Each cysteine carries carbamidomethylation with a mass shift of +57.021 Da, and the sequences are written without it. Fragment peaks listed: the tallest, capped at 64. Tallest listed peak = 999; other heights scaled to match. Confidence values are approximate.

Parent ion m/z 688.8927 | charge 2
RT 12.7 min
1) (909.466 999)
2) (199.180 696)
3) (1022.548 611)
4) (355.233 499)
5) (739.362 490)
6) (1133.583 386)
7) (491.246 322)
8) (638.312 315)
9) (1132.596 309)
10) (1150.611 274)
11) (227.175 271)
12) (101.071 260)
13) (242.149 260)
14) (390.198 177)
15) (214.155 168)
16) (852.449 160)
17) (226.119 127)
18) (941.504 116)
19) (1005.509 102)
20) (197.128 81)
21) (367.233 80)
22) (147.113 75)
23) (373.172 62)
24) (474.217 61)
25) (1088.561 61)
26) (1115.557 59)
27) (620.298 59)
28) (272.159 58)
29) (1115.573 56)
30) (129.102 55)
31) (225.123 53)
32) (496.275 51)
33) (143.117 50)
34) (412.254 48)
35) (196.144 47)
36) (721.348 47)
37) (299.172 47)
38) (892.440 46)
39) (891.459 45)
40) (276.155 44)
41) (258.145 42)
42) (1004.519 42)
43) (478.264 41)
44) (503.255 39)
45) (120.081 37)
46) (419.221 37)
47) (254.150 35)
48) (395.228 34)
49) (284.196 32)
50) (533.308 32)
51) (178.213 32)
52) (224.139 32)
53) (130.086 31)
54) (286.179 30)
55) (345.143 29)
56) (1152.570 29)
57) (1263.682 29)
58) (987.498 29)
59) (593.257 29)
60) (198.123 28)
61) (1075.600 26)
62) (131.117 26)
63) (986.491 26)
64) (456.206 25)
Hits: {"IIQLGLTFTNEK": "99%"}
Precursor error: -0.2 ppm
Explained intensity: 83%
Bonds covered: 11 of 11
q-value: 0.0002
Measured neutral mass: 1375.771 Da
Order not fixed by the main ion series: none
Explained peaks: Q immonium at 101.071, F immonium at 120.081, y1-H2O at 129.102, y1-NH3 at 130.086, y1 at 147.113, a2 at 199.180, int(IQ-CO) at 214.155, b2 at 227.175, int(IQ) at 242.149, int(GLT-H2O) at 254.150, y2-H2O at 258.145, int(GLT) at 272.159, y2 at 276.155, int(LGL) at 284.196, int(QLG) at 299.172, int(TNE) at 345.143, b3 at 355.233, y3-NH3 at 373.172, y3 at 390.198, int(IQLG) at 412.254, y4-NH3 at 474.217, y4 at 491.246, y5-H2O at 620.298, y5 at 638.312, y6-H2O at 721.348, y6 at 739.362, y7 at 852.449, y8-H2O at 891.459, y8-NH3 at 892.440, y8 at 909.466, y9 at 1022.548, y10-H2O at 1132.596, y10-NH3 at 1133.583, y10 at 1150.611, y11 at 1263.682

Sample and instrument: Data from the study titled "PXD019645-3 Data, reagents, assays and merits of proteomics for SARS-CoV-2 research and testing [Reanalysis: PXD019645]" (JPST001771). Peptides were produced with trypsin as the protease. Spectra from Orbitrap Fusion Lumos.